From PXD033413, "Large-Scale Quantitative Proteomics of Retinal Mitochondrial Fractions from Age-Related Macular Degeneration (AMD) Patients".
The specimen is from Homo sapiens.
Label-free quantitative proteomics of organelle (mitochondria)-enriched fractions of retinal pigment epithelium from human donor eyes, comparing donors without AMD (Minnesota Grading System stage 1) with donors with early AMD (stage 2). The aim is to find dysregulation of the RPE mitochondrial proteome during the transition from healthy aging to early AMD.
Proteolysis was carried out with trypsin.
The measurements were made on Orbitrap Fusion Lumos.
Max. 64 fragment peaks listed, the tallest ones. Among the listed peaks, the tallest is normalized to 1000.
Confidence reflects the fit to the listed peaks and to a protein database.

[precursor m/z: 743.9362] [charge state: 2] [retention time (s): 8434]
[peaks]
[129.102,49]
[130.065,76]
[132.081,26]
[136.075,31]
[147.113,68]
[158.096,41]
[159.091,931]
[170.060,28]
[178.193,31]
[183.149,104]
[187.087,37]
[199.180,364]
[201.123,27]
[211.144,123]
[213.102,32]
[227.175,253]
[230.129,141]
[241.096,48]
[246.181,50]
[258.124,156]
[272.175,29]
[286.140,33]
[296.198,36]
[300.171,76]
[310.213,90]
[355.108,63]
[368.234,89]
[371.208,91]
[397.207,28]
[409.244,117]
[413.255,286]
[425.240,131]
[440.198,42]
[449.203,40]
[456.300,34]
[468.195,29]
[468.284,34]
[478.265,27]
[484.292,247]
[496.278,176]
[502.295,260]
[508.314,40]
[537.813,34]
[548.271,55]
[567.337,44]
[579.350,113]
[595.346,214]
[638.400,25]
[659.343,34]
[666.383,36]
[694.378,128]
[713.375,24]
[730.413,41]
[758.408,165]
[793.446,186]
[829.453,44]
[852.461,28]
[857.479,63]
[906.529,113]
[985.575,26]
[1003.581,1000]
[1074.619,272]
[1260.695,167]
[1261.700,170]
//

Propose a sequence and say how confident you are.
1) LLWAPLVDAVYVK: 99%

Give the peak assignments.
147.113 y1+ +K, 246.181 y2+ +V, 409.244 y3+ +Y, 508.314 y4+ +V, 579.350 y5+ +A, 694.378 y6+ +D, 793.446 y7+ +V, 906.529 y8+ +L, 1003.581 y9+ +P, 502.295 y9++, 1074.619 y10+ +A, 537.813 y10++, 1260.695 y11+ +W, 227.175 b2+ +LL, 413.255 b3+ +W, 484.292 b4+ +A, 129.102 y1-H2O+, 985.575 y9-H2O+, 199.180 a2+, 456.300 a4+, 183.149 PL-CO internal, 211.144 PL internal, 230.129 WA-CO internal, 258.124 WA internal, 272.175 LW-CO internal, 286.140 VDA internal, 300.171 LW internal, 310.213 PLV internal, 371.208 LWA internal, 425.240 PLVD internal, 449.203 DAVY internal, 496.278 PLVDA internal, 595.346 PLVDAV internal, 136.075 imm Y, 159.091 imm W, 1261.700 y11+ isotope